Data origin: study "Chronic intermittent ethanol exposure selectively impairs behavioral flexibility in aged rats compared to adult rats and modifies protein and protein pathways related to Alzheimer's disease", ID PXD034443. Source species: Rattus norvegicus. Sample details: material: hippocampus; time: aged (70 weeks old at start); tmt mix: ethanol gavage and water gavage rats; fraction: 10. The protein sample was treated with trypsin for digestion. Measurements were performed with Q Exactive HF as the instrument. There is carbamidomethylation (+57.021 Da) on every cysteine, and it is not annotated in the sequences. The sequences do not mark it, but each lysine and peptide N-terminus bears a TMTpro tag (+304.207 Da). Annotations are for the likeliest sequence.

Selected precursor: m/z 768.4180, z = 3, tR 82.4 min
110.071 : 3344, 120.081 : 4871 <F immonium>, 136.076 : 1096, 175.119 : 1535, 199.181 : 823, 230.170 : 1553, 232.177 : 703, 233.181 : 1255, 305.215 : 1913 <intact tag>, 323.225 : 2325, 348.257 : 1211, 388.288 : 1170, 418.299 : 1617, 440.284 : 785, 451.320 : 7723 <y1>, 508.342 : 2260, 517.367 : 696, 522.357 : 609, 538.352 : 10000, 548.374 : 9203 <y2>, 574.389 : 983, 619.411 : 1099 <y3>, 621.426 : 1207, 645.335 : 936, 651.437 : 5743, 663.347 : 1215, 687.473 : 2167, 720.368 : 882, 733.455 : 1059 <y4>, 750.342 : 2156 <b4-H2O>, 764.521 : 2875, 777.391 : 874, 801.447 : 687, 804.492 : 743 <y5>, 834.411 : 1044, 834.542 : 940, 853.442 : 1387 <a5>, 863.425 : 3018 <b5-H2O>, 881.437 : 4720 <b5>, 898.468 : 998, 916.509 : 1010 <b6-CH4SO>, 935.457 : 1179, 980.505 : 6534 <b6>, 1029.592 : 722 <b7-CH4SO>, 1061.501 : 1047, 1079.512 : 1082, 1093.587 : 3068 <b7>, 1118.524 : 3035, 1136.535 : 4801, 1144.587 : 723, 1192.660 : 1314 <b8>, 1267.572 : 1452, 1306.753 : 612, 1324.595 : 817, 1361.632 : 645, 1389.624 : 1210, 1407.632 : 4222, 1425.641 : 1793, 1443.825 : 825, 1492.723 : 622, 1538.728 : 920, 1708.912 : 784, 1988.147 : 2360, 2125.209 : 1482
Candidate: DNM(ox)SIVLVCFANAPK 99%
Modifications: oxidation on M3; Elemental formula: C89[13C]14H169N21[15N]4O29S2; Mass error: +0.5 ppm; Intensity explained: 38%; Backbone bonds with an ion: 9 of 14; Protein match: Protein phosphatase 1B (Ppm1b, P35815); Location: 286-300; Protein's organism: Rattus norvegicus; Neutral mass: 2302.232 Da